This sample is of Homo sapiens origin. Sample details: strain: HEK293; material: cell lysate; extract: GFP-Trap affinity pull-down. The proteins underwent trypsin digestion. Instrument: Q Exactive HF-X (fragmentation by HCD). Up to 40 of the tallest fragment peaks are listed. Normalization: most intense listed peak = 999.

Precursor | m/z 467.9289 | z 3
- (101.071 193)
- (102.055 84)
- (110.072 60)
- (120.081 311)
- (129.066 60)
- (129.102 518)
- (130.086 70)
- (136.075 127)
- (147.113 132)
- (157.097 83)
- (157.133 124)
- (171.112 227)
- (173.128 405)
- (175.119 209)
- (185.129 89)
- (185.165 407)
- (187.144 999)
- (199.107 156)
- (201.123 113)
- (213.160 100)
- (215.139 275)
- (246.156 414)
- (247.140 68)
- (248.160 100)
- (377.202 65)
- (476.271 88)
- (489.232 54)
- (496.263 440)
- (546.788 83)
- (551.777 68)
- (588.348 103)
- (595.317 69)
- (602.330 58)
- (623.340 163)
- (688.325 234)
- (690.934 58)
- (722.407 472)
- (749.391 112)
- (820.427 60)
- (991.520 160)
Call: VLPTPTEKDVFR, 0.90
Modified residues: none
Calculated monoisotopic mass: 1400.7664 Da
Mass error: -1.1 ppm
Matched intensity: 24%
Backbone bonds with an ion: 4 of 11
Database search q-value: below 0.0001
Order not fixed by the main ion series: V1-L2, P5-F11
Peaks accounted for: {"175.12": "y1 +R", "991.52": "y8", "496.26": "y8^2+", "546.79": "y9^2+ +T", "595.32": "y10^2+ +P", "213.16": "b2 +VL", "185.17": "a2", "102.06": "imm E", "120.08": "imm F"}
Apparently also in the isolation window: TIVFVETK (2+, m/z 468.77): y1 147.11, b2 215.14, y2 248.16, y3 377.20, y4 476.27, y5 623.34, y6 722.41